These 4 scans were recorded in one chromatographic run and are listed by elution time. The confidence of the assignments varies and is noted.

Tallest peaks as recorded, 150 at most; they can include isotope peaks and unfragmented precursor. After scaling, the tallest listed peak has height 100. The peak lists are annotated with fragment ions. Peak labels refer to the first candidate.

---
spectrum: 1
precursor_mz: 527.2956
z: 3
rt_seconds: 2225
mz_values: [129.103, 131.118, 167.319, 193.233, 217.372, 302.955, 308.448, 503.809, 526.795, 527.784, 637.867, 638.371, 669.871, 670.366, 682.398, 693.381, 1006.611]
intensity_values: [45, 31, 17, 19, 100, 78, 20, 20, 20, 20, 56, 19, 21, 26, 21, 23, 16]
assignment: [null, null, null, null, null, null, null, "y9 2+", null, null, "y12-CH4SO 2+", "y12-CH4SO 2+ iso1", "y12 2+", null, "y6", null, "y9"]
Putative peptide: LQGQM[Oxidation]PVKGHISIR 0.60

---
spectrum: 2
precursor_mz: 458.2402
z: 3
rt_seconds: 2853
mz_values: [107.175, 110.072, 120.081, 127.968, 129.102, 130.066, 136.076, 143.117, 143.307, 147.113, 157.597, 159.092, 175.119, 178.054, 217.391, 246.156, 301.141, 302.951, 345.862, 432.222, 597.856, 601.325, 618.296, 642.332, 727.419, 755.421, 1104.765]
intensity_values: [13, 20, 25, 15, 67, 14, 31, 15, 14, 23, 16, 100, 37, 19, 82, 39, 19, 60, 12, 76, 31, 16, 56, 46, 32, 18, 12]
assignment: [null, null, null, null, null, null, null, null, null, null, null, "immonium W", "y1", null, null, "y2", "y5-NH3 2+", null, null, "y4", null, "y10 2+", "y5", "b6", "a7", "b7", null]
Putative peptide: GNSRLNIWGEAR 0.99
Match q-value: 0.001

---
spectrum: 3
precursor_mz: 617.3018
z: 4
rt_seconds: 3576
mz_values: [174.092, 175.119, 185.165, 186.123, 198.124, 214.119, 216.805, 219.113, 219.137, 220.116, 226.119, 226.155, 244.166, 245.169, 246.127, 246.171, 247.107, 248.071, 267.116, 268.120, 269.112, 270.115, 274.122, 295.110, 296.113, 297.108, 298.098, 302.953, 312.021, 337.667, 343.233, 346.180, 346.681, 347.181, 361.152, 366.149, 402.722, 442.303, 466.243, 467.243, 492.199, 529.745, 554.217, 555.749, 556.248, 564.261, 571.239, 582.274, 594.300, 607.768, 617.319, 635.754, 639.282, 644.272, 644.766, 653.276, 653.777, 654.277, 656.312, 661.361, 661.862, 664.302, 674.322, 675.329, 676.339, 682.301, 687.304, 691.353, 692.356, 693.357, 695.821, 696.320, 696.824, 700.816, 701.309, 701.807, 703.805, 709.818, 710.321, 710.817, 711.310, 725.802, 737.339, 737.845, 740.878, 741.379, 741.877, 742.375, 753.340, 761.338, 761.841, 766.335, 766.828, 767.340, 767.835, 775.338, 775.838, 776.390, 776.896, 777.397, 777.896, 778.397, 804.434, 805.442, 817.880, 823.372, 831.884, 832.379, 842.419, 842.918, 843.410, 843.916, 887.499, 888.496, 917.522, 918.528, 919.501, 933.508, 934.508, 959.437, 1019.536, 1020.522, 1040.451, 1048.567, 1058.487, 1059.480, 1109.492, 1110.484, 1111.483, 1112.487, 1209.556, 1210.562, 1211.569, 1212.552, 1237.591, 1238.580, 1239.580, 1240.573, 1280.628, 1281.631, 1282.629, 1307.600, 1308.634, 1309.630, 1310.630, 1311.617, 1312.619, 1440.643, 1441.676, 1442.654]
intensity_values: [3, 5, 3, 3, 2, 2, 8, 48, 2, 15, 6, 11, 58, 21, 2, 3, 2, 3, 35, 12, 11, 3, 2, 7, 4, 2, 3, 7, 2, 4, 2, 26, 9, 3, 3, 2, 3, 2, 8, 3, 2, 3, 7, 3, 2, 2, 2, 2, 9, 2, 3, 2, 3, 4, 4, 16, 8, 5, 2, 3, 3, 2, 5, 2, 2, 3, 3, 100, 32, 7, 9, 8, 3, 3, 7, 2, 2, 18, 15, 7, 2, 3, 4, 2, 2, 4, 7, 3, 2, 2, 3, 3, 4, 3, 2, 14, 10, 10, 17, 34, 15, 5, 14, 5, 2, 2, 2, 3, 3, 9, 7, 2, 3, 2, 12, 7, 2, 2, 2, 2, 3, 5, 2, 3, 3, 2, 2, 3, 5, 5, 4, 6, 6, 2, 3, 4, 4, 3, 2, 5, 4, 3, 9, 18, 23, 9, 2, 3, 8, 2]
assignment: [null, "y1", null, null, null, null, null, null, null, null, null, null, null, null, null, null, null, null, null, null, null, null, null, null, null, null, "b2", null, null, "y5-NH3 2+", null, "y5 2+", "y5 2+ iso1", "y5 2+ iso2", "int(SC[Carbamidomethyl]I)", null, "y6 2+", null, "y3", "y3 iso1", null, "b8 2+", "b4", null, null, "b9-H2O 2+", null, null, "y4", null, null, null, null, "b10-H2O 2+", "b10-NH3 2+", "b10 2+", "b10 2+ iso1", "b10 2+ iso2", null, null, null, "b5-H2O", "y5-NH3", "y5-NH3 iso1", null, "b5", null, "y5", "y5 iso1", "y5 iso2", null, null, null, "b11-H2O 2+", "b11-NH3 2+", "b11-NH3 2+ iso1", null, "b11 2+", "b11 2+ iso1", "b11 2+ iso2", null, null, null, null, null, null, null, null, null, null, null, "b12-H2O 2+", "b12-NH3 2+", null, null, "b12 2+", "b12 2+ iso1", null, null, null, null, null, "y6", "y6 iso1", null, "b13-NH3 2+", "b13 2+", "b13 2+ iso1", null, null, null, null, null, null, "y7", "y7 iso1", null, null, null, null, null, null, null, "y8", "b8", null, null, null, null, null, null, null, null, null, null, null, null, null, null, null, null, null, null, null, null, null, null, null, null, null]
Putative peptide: HC[Carbamidomethyl]QQKYNVSC[Carbamidomethyl]IMILPQYQR 0.99
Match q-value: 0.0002

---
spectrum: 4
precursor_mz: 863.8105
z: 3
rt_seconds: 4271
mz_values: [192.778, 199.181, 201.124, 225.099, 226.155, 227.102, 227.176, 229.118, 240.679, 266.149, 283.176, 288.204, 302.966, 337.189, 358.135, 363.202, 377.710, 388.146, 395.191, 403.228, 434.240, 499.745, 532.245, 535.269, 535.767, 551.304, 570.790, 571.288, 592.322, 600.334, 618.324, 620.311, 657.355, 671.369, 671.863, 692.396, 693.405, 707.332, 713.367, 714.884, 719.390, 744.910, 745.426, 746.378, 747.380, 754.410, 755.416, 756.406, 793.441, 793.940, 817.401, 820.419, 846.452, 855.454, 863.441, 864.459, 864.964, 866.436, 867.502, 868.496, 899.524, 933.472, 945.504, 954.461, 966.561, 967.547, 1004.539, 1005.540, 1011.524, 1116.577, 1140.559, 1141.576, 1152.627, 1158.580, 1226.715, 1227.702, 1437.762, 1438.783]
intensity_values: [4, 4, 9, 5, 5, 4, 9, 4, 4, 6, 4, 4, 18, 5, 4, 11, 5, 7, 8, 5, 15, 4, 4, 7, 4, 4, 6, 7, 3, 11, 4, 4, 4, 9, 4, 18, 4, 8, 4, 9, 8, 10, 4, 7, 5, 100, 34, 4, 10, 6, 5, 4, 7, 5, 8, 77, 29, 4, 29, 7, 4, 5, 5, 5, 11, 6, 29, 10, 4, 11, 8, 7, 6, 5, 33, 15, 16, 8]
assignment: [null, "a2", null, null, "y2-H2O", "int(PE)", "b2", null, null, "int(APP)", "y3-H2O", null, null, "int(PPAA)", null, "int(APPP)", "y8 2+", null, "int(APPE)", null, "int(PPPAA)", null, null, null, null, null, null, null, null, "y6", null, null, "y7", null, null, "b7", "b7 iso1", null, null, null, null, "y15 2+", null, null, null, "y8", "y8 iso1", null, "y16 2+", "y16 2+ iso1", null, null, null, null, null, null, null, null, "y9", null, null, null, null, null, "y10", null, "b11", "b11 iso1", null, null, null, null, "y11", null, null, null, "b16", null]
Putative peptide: LLAPPEAPGSAPPPAAWVIPGPTTGPK 0.90
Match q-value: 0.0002

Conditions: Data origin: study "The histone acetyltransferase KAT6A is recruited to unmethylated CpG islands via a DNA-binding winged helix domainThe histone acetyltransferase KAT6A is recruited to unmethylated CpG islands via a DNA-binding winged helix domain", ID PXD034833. Origin (species): Homo sapiens. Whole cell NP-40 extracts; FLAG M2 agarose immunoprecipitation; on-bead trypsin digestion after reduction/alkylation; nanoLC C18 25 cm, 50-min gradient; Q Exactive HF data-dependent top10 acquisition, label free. Sample details: strain: HEK293; material: cells; extract: FLAG immunoprecipitation. The protein sample was treated with trypsin for digestion. Instrument: Q Exactive HF; fragmentation: HCD.